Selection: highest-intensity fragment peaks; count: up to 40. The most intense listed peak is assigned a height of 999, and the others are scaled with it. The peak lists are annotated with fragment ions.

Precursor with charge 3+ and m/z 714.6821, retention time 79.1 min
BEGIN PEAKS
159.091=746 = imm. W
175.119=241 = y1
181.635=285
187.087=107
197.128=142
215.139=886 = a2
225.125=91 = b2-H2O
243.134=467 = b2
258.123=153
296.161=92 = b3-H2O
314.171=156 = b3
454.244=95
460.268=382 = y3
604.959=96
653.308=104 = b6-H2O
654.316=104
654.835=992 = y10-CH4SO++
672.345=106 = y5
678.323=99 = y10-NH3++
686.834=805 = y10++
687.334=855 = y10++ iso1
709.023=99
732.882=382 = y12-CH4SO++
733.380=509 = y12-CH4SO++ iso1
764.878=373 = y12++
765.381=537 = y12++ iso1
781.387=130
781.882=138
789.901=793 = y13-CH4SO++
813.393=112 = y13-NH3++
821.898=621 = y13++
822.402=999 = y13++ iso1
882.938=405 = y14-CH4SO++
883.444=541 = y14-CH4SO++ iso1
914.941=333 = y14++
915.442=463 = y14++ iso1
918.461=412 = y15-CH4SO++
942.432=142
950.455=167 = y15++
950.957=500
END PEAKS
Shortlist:
- ELAWNGVPHYM[Oxidation]RPDVWR, very strong
Modifications: oxidation on M11
Matched intensity: 86%
Bonds covered: 8 of 16
Protein: (thale cress) hypothetical protein (At2g30710, A0A178VNP5)
Protein's organism: Arabidopsis thaliana
Order not shown by the fragments: E1-L2, G6-V7, P8-R12, P13-D14, V15-W16

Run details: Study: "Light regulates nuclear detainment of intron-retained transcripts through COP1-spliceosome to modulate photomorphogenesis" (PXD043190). The sample derives from Arabidopsis thaliana. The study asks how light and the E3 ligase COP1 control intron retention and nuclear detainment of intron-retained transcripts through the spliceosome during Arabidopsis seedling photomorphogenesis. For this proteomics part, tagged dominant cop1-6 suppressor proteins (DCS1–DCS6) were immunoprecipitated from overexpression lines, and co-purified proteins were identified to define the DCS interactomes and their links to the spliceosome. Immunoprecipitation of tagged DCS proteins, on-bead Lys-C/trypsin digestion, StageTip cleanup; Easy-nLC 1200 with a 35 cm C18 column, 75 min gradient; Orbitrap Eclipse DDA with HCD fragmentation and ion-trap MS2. Sample details: genotype: DCS3 overexpression (HA tag); treatment: immunoprecipitation bait DCS3 (HA tag). Protease for the digest: trypsin. MS/MS fragmentation: HCD.